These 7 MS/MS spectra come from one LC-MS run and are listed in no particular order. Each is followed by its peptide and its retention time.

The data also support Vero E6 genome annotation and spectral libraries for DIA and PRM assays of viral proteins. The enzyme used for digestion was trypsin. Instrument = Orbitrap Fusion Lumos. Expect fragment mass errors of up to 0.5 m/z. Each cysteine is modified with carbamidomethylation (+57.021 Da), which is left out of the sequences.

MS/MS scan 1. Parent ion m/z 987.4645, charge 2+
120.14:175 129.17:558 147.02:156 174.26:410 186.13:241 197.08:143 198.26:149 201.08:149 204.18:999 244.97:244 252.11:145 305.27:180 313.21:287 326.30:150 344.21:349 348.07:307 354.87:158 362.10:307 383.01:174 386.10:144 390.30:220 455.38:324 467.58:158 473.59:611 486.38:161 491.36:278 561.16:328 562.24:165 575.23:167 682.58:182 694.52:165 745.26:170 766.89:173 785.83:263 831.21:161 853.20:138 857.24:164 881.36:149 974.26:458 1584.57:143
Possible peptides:
  GRVVYENGVFMCAEGTGK (prob. 0.99)
Fragment ions: {"147.02": "y1", "204.18": "y2", "305.27": "y3", "362.10": "y4", "491.36": "y5", "853.20": "y8", "831.21": "y15 2+", "881.36": "y16 2+", "313.21": "b3", "575.23": "b5", "974.26": "b9", "561.16": "b10 2+", "129.17": "y1-H2O", "344.21": "y4-H2O", "197.08": "b2-NH3", "857.24": "b8-H2O", "186.13": "a2 or y2-H2O", "120.14": "imm(F)"}
Elution time: 8.4 minutes

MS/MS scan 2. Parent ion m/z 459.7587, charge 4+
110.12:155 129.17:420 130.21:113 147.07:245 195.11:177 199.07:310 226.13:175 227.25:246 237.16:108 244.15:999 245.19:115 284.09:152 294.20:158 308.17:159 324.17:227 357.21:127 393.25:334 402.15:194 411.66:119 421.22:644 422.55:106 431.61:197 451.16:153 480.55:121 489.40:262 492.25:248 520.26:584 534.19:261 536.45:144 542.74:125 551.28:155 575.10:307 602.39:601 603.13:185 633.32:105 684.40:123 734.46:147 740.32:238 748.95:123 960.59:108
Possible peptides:
  LPEGHVPEGAGLKGHLPK (prob. 0.98)
Fragment ions: {"147.07": "y1", "244.15": "y2", "357.21": "y3", "551.28": "y5", "489.40": "y10 2+", "602.39": "y12 2+", "402.15": "y12 3+", "748.95": "y15 2+", "542.74": "y16 3+", "575.10": "y17 3+", "199.07": "b4 2+", "534.19": "b5", "633.32": "b6", "129.17": "y1-H2O", "226.13": "y2-H2O", "110.12": "imm(H)"}
Elution time: 6.2 minutes

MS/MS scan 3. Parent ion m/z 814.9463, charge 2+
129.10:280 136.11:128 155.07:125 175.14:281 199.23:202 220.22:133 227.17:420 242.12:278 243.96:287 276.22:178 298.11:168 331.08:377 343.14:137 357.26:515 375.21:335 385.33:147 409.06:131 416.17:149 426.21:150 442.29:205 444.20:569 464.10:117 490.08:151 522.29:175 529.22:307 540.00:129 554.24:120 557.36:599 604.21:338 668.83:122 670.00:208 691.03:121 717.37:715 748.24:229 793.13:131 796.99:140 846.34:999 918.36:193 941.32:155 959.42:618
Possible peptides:
  ISDQLLLEINDVTR (prob. 0.99)
Fragment ions: {"175.14": "y1", "276.22": "y2", "375.21": "y3", "490.08": "y4", "604.21": "y5", "717.37": "y6", "846.34": "y7", "959.42": "y8", "444.20": "b4", "557.36": "b5", "298.11": "b3-H2O", "426.21": "b4-H2O", "416.17": "a4", "529.22": "a5"}
Elution time: 14.5 minutes

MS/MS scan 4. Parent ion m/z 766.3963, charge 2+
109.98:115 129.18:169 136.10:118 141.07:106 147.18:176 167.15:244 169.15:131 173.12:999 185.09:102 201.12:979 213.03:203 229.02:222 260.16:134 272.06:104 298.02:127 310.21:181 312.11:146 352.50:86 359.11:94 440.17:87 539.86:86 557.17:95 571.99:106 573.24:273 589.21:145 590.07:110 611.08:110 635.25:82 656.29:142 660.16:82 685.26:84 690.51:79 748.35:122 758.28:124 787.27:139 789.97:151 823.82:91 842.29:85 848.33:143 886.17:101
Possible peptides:
  SIADPAEQMVMVIK (prob. 0.99)
Fragment ions: {"147.18": "y1", "260.16": "y2", "589.21": "y5", "848.33": "y7", "573.24": "y10 2+", "201.12": "b2", "272.06": "b3", "173.12": "a2", "359.11": "y3 or a4"}
Elution time: 13.9 minutes

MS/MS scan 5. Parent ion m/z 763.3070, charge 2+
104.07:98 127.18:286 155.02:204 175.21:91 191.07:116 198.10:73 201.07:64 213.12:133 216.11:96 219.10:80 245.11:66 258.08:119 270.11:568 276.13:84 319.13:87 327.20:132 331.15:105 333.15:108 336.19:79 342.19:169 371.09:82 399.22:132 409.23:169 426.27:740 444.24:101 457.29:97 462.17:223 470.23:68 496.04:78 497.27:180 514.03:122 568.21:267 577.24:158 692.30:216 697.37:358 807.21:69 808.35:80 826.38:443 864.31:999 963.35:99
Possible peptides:
  MSGADTVGDDDEASR (prob. 0.99)
Fragment ions: {"175.21": "y1", "333.15": "y3", "577.24": "y5", "692.30": "y6", "807.21": "y7", "864.31": "y8", "963.35": "y9", "219.10": "b2", "276.13": "b3", "245.11": "y2-NH3", "201.07": "b2-H2O", "258.08": "b3-H2O", "191.07": "a2", "319.13": "a4", "444.24": "y4-H2O or b5-H2O", "462.17": "b5 or y4"}
Elution time: 4.9 minutes

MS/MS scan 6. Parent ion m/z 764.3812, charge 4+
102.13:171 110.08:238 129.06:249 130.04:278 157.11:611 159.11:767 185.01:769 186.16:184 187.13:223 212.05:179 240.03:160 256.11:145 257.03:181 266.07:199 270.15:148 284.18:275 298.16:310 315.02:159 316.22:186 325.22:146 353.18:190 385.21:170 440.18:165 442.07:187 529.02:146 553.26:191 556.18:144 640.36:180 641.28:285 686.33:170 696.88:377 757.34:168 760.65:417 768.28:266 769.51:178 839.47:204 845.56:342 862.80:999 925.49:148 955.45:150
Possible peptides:
  LALSSVDASEQTEWQQLVDDAKENLHK (prob. 0.99)
Fragment ions: {"284.18": "y2", "256.11": "y4 2+", "640.36": "y5", "768.28": "y6", "839.47": "y7", "641.28": "y11 2+", "862.80": "y14 2+", "185.01": "b2", "298.16": "b3", "385.21": "b4", "686.33": "b7", "757.34": "b8", "129.06": "y1-H2O", "130.04": "y1-NH3", "266.07": "y2-H2O", "553.26": "b6-H2O", "955.45": "b10-H2O", "157.11": "a2", "270.15": "a3", "110.08": "imm(H)", "159.11": "imm(W)"}
Elution time: 13.9 minutes

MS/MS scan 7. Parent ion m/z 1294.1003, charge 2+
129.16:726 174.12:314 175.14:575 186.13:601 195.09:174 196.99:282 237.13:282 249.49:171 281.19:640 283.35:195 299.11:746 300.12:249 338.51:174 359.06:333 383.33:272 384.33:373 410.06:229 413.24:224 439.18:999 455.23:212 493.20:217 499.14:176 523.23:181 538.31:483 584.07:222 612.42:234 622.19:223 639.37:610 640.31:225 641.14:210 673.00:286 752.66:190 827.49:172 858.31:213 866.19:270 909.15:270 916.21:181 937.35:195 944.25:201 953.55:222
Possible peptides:
  GKLIEAEDNMNCQMSNITVTYR (prob. 0.99)
Fragment ions: {"175.14": "y1", "439.18": "y3", "538.31": "y4", "639.37": "y5", "953.55": "y8", "186.13": "b2", "299.11": "b3", "612.42": "b6", "281.19": "b3-H2O", "384.33": "a4", "640.31": "y5 iso1"}
Elution time: 10.4 minutes